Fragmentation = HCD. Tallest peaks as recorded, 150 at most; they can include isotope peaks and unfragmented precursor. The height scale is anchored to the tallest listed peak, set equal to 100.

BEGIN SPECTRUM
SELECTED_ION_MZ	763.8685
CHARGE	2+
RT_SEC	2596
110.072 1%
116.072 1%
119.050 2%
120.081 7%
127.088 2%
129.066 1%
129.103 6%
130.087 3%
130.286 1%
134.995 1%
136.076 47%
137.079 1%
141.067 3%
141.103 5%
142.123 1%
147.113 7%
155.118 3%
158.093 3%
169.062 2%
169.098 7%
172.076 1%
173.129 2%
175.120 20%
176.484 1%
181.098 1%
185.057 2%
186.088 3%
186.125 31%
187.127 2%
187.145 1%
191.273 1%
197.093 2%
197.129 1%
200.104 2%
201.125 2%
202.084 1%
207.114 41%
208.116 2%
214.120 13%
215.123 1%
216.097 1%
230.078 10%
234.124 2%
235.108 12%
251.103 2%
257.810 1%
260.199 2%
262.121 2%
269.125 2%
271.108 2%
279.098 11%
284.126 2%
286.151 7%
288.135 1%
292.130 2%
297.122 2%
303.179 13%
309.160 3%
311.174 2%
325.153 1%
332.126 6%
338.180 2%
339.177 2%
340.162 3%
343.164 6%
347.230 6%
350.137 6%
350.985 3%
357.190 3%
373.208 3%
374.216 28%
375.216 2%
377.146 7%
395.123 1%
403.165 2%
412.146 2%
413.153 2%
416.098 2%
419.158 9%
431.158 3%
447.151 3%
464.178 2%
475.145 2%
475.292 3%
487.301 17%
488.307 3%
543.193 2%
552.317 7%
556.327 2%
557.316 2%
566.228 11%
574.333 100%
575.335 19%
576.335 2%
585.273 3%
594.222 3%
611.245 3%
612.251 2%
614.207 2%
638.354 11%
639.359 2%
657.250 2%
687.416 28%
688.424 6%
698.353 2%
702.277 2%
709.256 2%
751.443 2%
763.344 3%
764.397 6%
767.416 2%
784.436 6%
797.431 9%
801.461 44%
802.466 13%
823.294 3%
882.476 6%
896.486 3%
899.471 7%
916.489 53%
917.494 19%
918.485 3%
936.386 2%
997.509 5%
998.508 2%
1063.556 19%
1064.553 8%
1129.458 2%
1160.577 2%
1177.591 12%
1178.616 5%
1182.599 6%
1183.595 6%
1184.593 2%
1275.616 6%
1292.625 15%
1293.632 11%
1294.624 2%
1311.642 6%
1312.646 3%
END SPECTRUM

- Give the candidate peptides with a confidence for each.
  1. AYDNFDNISLAQR | 99%

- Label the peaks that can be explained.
  - 175.120: y1
- 303.179: y2
- 374.216: y3
- 487.301: y4
- 574.333: y5
- 687.416: y6
- 801.461: y7
- 916.489: y8
- 1063.556: y9
- 1177.591: y10
- 1292.625: y11
- 235.108: b2
- 350.137: b3
- 464.178: b4
- 611.245: b5
- 158.093: y1-NH3
- 286.151: y2-NH3
- 357.190: y3-NH3
- 556.327: y5-H2O
- 784.436: y7-NH3
- 899.471: y8-NH3
- 1160.577: y10-NH3
- 332.126: b3-H2O
- 447.151: b4-NH3
- 594.222: b5-NH3
- 709.256: b6-NH3
- 823.294: b7-NH3
- 936.386: b8-NH3
- 207.114: a2
- 173.129: int. IS-CO
- 200.104: int. AQ
- 201.125: int. IS
- 202.084: int. DN-CO
- 230.078: int. DN
- 234.124: int. NF-CO
- 251.103: int. YD-CO
- 262.121: int. NF
- 279.098: int. YD
- 343.164: int. DNI
- 377.146: int. DNF
- 120.081: Imm-F
- 136.076: Imm-Y
- 137.079: Imm-Y iso1
- 208.116: a2 iso1
- 375.216: y3 iso1
- 488.307: y4 iso1
- 575.335: y5 iso1
- 576.335: y5 iso2
- 612.251: b5 iso1
- 688.424: y6 iso1
- 802.466: y7 iso1
- 917.494: y8 iso1
- 1064.553: y9 iso1
- 1293.632: y11 iso1

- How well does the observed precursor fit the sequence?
  The m/z should be 763.8653 in theory, so the error is +4.1 ppm.